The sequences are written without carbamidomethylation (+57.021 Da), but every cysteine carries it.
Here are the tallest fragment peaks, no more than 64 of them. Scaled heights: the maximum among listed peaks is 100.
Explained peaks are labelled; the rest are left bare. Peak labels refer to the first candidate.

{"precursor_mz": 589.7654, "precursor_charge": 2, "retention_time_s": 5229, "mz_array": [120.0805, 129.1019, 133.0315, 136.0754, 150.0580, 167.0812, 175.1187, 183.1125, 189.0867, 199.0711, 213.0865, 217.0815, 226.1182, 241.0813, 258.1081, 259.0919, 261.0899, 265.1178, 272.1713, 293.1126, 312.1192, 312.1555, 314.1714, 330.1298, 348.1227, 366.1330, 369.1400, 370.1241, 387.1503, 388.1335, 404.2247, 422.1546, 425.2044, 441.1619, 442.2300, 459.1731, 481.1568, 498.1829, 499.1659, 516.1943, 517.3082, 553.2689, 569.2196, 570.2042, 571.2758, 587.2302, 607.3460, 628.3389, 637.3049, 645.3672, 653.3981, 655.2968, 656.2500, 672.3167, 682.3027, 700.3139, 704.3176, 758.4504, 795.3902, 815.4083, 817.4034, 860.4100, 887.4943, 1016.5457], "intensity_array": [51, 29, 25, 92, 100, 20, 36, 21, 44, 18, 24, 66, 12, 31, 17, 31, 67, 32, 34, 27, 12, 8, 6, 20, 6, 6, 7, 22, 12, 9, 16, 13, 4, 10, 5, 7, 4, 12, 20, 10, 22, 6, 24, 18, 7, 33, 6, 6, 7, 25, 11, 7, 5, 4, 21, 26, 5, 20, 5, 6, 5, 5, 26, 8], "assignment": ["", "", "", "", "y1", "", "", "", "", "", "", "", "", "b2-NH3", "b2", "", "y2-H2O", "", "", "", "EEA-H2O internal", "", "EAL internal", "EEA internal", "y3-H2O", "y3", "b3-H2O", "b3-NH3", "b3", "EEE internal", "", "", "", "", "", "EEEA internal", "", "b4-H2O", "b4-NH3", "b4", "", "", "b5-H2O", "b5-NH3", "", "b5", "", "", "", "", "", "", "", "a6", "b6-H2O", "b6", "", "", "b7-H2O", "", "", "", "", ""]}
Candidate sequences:
1. QEEEALLSEM - 0.99
Modifications: none; Formula: C48H79N11O21S; Intensity explained: 38%; Bonds covered: 7 of 9; Observed mass: 1177.516 Da; Termini: one end was not made by the enzyme; Order taken from the database: Q1-E2, S8-E9

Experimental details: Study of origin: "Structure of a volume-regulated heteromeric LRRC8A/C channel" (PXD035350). Species in the dataset: Homo sapiens and Mus musculus. Affinity-purified LRRC8A/C volume-regulated anion channel complexes from HEK293 cells (endogenous or overexpressed) were analysed by targeted mass spectrometry. Heavy-labelled reference peptides were used to determine the absolute ratio of LRRC8A to LRRC8C subunits. Digest: trypsin. Spectra were acquired on Orbitrap Exploris 480.